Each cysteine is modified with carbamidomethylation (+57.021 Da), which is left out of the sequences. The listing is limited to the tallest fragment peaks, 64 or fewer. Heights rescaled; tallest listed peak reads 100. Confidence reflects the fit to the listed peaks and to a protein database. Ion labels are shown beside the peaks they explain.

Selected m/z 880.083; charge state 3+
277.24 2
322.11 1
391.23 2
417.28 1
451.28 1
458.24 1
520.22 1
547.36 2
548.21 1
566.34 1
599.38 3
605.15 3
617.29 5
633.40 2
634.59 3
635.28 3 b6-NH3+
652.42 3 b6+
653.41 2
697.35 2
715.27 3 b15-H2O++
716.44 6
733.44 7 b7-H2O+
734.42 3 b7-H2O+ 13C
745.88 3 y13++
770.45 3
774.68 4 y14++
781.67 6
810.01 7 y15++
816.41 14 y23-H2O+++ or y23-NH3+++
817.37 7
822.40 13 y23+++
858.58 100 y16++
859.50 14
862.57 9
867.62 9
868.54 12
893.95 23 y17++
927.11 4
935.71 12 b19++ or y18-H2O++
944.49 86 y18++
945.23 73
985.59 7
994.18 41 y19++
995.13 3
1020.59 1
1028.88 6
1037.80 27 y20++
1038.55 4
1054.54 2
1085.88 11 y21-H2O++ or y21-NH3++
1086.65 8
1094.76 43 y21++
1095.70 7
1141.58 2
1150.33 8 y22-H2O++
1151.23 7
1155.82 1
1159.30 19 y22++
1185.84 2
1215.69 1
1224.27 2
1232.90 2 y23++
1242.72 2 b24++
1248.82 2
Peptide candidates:
#1 SSFENSVTAPAGNQGHGLDK[+8.0142]SEFDK[+8.0142] (confidence 0.99)
Molecular formula: C99[13C]12H168N28[15N]4O42
Monoisotopic mass: 2637.2278 Da
Explained intensity: 65%
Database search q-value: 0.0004
Residues the ladder does not order: N13-D24

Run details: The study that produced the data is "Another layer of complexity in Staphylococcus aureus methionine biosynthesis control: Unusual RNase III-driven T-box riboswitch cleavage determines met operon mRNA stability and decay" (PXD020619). The specimen is from Staphylococcus aureus subsp. aureus str. Newman. Conditions of this sample: strain: Newman; material: cells; medium: chemically defined medium without methionine; treatment: methionine addition after methionine deprivation; dose: 10 mM methionine. The digest was prepared with trypsin. Fragments were measured at unit resolution, so match them within 0.5 m/z.